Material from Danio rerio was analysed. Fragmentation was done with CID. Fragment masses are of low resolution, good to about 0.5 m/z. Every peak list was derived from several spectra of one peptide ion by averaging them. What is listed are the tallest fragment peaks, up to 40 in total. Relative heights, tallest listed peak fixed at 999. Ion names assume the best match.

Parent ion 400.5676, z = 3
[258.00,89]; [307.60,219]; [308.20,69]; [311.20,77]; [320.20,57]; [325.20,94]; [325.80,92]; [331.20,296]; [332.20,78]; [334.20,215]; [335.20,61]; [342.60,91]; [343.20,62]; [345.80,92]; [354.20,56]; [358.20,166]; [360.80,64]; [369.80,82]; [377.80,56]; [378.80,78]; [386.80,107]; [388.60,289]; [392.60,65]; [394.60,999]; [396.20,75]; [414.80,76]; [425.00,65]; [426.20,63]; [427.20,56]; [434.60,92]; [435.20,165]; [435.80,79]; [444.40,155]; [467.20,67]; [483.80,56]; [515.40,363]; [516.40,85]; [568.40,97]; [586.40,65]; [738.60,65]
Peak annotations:
ion	m/z
y3+ +PSK	331.20
y4+ +L	444.40
y5+ +A	515.40
y6++ +V	307.60
y7++ +T	358.20
y8++ +L	414.80
b5+	586.40
b7++ +VA	378.80
b8++ +L	435.20
b9++ +P	483.80
b3-H2O+	354.20
b5-H2O+	568.40
b6-H2O++	334.20
b7-H2O++	369.80
precursor-H2O+++	394.60
y5+ isotope	516.40
Sequences that fit: {"ELELTVALPSK": "99%"}
Modified residues: none
Backbone bonds with an ion: 7 of 10
Residues the ladder does not order: E1-E3, S10-K11